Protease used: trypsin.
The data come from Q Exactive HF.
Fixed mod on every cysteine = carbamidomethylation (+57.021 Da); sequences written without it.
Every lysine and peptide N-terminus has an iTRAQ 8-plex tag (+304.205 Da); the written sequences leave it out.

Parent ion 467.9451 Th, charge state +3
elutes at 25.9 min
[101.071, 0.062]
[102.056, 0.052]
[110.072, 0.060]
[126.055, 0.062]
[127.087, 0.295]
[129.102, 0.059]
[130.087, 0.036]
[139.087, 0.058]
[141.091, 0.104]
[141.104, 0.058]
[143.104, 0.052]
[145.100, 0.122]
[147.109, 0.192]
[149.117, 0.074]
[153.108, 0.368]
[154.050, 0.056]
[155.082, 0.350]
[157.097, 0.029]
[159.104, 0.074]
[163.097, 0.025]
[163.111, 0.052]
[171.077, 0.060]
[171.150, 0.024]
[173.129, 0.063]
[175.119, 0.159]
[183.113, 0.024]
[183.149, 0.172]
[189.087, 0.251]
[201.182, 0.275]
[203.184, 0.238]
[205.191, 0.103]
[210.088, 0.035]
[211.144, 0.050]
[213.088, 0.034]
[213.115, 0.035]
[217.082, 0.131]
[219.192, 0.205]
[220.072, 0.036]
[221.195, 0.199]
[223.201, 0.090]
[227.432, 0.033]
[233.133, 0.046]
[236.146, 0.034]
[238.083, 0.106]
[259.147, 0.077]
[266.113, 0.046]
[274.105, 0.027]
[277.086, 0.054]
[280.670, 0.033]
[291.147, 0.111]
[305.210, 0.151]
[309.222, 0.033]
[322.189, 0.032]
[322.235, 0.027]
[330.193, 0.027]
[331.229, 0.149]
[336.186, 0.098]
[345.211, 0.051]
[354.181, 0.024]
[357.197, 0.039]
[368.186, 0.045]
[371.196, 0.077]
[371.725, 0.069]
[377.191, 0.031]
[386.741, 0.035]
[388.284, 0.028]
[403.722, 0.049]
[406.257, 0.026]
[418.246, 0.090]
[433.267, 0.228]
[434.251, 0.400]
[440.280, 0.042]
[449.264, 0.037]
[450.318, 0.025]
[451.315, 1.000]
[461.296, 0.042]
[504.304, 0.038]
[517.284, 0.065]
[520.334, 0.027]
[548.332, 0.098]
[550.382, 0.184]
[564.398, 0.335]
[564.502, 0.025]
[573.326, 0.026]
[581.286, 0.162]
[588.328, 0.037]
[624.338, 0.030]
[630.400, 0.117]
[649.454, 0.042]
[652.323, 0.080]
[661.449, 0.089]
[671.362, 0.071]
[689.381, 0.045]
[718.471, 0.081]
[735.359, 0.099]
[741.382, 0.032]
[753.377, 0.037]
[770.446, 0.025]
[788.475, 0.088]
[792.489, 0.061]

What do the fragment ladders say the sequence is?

Charge 3+ and m/z 467.9451 put the neutral mass of the precursor at 1400.813 Da.

The y ions, taken from the C-terminus, build up from water plus a proton (19.018):
y1 451.315: +432.297 = K(+304.21)
y2 550.382: +99.067 = V
y3 649.454: +99.072 = V
Between the last y ion and the whole peptide (MH+): 752.37 = an unresolved gap

Reading the b ions from the N-terminus, with a proton (1.007) as the start:
b1 434.251: +433.244 = E with the terminal +304.21
b2 581.286: +147.035 = M(+15.99)
b3 652.323: +71.037 = A
b4 753.377: +101.054 = T
Last b ion to whole peptide (MH+, less water): 630.43 = an unresolved gap

So the match is EM[Oxidation]ATVVK, and its mass works out to 1400.816 Da.

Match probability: 0.99
Peak assignments:
m/z 451.315: y1
m/z 434.251: b1
m/z 550.382: y2
m/z 581.286: b2
m/z 305.210: cleaved tag
m/z 735.359: b4-18
m/z 652.323: b3
m/z 102.056: immonium E
m/z 649.454: y3
m/z 753.377: b4
m/z 588.328: b3-64
m/z 406.257: a1